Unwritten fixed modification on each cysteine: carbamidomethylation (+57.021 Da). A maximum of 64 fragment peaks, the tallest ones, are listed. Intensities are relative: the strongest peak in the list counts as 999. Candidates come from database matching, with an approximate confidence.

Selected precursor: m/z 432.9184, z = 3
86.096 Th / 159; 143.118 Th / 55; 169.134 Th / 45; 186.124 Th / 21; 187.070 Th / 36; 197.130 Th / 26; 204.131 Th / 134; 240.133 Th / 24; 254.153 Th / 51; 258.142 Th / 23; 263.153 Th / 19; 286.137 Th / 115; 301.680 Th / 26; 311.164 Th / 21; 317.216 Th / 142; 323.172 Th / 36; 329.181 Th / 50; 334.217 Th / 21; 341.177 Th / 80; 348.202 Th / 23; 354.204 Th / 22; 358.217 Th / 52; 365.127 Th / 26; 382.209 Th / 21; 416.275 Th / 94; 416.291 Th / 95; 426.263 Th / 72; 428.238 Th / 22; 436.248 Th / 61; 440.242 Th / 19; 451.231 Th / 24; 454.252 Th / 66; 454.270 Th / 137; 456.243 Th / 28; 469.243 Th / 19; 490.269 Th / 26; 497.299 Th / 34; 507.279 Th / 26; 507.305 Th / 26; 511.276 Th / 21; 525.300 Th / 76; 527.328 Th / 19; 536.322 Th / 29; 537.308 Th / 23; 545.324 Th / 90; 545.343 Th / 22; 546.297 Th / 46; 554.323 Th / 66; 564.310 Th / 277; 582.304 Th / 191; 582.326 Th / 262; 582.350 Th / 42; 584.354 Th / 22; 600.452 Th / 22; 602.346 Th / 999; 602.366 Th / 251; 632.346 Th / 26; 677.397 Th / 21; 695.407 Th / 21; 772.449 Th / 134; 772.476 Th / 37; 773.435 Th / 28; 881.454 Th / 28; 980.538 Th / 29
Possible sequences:
  PVGSLAGIGEVLGK (good, 90%)
Molecular formula: C58H101N15O18
Precursor error: -8.9 ppm
Matched intensity: 68%
Ion assignments: y6 at 602.346; b7-H2O at 564.310; b7 at 582.326; L/I immonium at 86.096; y3 at 317.216; b5 at 454.270; y2 at 204.131; y8 at 772.449; int GEV at 286.137; y4 at 416.291; y5 at 545.324; b4 at 341.177; b6 at 525.300; b5-H2O at 436.248; y7 2+ at 358.217; b3 at 254.153; int GSLA at 329.181; a2 at 169.134; int GE at 187.070; b4-H2O at 323.172; b11 at 980.538; y6 2+ at 301.680; b2 at 197.130; int GSL-H2O at 240.133; int GSL at 258.142; b8-H2O at 677.397; y2-H2O at 186.124; b8 at 695.407; y5-H2O at 527.328

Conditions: Sample: Homo sapiens. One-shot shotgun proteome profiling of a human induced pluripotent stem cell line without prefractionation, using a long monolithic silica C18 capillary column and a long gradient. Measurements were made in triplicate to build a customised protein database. Sample details: strain: 201B7 induced pluripotent stem cell line (passage 32); material: cell lysate tryptic digest. Digested with trypsin. What were the spectra measured on? TripleTOF 5600.